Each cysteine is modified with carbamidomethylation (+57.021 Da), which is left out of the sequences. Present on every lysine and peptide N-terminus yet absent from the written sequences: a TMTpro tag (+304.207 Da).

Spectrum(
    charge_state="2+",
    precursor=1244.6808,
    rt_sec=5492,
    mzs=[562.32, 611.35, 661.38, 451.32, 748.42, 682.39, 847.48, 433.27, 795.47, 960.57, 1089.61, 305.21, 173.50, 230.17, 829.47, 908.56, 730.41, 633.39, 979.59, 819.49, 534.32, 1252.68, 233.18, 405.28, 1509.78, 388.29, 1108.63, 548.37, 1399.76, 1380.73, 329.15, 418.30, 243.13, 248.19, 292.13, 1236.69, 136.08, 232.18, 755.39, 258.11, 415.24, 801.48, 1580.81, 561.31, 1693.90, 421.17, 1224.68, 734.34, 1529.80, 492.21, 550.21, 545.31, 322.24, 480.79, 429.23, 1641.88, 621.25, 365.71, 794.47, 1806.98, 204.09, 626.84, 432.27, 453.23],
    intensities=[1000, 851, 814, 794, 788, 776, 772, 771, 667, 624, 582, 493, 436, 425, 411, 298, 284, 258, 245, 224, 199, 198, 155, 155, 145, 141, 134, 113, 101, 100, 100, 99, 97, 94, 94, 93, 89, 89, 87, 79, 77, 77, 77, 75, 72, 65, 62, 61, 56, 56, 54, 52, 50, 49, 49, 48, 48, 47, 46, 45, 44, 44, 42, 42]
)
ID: QEVSVIEYQEAILACK
Confidence: near certain
Also possible: none
Modified residues: only the fixed ones | Error: -2.8 ppm | Share of listed intensity explained: 84% | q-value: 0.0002 | From protein: Junctional adhesion molecule B (Jam2, Q3MHC0) | Observed mass: 2487.347 Da
Fragment assignments: 451.32 [y1], 611.35 [y2], 682.39 [y3], 795.47 [y4], 908.56 [y5], 979.59 [y6], 1108.63 [y7], 1236.69 [y8], 1399.76 [y9], 1641.88 [y11], 433.27 [b1], 562.32 [b2], 661.38 [b3], 748.42 [b4], 847.48 [b5], 960.57 [b6], 1089.61 [b7], 1252.68 [b8], 1380.73 [b9], 1509.78 [b10], 1580.81 [b11], 1693.90 [b12], 1806.98 [b13], 730.41 [b4-H2O], 829.47 [b5-H2O], 405.28 [a1], 534.32 [a2], 633.39 [a3], 819.49 [a5], 1224.68 [a8], 243.13 [int. IE], 258.11 [int. QE], 292.13 [int. YQ], 329.15 [int. QEA], 421.17 [int. EYQ], 429.23 [int. SVIE], 492.21 [int. YQEA], 550.21 [int. EYQE], 136.08 [imm. Y], 305.21 [whole tag]

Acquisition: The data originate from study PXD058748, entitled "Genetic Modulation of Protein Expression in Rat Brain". The analysed material came from Rattus norvegicus. Sample details: material: whole brain. Digestion of the proteins employed trypsin. Acquisition details: instrument Orbitrap Fusion, fragmentation HCD.